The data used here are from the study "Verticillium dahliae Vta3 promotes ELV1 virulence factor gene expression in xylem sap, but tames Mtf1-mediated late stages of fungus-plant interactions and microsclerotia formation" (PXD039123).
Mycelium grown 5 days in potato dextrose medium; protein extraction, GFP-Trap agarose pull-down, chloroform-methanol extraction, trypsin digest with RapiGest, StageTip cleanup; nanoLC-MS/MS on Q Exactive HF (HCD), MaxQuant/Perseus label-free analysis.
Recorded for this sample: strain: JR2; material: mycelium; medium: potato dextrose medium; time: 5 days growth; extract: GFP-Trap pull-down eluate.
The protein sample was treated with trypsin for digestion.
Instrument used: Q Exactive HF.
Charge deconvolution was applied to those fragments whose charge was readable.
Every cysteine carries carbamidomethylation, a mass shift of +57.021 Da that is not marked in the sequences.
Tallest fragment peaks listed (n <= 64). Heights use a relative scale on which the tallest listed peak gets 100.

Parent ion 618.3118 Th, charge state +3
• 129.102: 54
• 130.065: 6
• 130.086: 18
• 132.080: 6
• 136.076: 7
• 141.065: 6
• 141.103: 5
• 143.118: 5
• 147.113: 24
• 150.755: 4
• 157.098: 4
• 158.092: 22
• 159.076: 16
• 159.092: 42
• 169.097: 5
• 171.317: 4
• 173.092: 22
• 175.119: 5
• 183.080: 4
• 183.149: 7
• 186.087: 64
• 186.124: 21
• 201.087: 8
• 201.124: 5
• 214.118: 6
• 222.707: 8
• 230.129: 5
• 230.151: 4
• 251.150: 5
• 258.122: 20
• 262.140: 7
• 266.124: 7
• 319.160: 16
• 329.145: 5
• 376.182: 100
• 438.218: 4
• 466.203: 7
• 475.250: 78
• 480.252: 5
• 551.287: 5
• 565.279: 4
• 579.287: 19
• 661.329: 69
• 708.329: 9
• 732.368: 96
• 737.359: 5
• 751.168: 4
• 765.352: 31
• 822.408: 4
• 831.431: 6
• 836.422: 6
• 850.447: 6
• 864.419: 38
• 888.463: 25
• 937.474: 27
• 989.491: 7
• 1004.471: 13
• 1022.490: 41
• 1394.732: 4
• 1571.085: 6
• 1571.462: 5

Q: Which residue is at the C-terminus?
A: Lysine, symbol K.

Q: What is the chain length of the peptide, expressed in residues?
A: Residues: 19.

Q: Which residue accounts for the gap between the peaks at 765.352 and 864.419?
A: The peaks are 99.067 apart, matching valine (V) with residue mass 99.068.

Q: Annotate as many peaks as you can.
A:
147.113 y1 +K
262.140 y2 +D
319.160 y3 +G
376.182 y4 +G
475.250 y5 +V
661.329 y6 +W
732.368 y7 +A
831.431 y8 +V
888.463 y9 +G
201.087 b2 +AE
329.145 b4 +GA
466.203 b5 +H
579.287 b6 +L
708.329 b7 +E
765.352 b8 +G
864.419 b9 +V
1022.490 b11 +TG
129.102 y1-H2O
130.086 y1-NH3
1004.471 b11-H2O
173.092 a2
737.359 a8
836.422 a9
141.065 internal TG-H2O
157.098 internal GV
159.076 internal TG
201.124 internal VT
214.118 internal VGG
230.129 internal AW-CO
251.150 internal HL
258.122 internal AW
266.124 internal GAH
159.092 imm W

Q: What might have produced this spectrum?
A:
1) AEGAHLEGVTGVAWVGGDK (firm)

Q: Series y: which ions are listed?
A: y1, y2, y3, y4, y5, y6, y7, y8 and y9.

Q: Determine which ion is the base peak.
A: The peak at m/z 376.182 is y4: the last 4 residues (GGDK), charge 1+.

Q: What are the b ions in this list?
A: b2, b4, b5, b6, b7, b8, b9 and b11.